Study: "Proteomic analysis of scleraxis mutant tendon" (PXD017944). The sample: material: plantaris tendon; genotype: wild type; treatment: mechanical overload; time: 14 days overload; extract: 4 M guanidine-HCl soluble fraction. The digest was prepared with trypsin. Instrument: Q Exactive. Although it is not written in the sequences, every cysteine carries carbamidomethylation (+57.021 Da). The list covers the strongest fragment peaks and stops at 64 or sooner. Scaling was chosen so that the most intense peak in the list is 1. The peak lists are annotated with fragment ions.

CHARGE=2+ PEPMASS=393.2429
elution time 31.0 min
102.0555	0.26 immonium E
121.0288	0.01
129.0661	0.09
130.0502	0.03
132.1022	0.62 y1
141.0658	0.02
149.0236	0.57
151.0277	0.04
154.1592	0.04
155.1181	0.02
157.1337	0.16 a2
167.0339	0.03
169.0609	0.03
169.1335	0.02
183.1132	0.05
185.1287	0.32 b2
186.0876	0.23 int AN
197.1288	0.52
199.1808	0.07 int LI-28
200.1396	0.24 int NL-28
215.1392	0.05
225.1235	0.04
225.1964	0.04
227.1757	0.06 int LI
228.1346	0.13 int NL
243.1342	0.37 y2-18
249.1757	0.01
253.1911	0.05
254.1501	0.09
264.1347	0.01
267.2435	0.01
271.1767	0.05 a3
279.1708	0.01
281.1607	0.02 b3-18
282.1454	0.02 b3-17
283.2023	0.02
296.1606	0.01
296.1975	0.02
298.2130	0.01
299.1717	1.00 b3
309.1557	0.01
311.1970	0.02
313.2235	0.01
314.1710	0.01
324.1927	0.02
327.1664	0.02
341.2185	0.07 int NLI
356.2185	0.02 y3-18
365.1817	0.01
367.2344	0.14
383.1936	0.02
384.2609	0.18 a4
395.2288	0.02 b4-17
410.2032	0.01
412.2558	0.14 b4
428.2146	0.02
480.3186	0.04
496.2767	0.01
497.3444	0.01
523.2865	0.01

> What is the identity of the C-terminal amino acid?
That is leucine or isoleucine (L/I).

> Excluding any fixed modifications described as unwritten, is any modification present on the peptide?
No modifications to list.

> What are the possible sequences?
{"LANLIEI": 0.85, "another sequence or form": 0.15}

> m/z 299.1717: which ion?
m/z 299.1717 corresponds to b3, i.e. the first 3 residues (LAN), charge 1+.

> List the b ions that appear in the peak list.
b2, b3 and b4.

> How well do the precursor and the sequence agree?
A theoretical m/z of 393.2420 puts the error at +2.3 ppm.

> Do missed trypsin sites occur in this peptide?
The peptide contains none.